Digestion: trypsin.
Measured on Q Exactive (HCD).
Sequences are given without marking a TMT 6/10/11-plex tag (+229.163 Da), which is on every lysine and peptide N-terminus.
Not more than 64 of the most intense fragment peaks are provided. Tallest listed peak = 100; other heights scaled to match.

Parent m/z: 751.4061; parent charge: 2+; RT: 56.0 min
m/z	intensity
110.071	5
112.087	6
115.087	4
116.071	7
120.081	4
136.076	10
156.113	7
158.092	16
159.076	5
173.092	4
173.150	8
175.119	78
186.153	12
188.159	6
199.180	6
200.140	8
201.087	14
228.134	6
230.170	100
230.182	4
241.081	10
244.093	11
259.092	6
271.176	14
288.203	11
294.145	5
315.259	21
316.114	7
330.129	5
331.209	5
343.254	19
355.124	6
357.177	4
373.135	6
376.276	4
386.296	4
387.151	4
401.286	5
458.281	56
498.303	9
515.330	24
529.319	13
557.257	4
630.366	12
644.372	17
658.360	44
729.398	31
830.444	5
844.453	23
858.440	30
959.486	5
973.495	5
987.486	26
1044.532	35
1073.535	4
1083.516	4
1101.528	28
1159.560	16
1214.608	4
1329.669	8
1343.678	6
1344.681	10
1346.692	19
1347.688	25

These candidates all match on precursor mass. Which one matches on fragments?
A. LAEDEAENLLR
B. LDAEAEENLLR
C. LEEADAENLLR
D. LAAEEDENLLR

LDAEAEENLLR, option B. Count of matched b and y ions: 14 for A, 18 for B, 12 for C and 11 for D.

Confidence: 99%
Identified fragments:
230.170: tag ion
175.119: y1+
458.281: b2+
658.360: b4+
1044.532: y9+
729.398: b5+
858.440: b6+
1101.528: b8+
987.486: b7+
515.330: y4+
844.453: y7+
315.259: a1+
343.254: b1+
644.372: y5+
1159.560: y10+
158.092: y1-NH3+
201.087: int(AE)
271.176: y2-NH3+
529.319: b3+
630.366: a4+
288.203: y2+
244.093: int(EN)
241.081: int(EE-H2O)
498.303: y4-NH3+
200.140: int(NL-CO)
316.114: int(DAE)
228.134: int(NL)
112.087: immonium R-NH3
355.124: int(EEN-H2O)
373.135: int(EEN)
259.092: int(EE)
401.286: y3+
330.129: int(EAE)
959.486: a7+
973.495: y8+
830.444: a6+
357.177: int(ENL)
1073.535: a8+
173.092: int(AE-CO)
1083.516: b8-H2O+
1214.608: b9+
387.151: int(DAEA)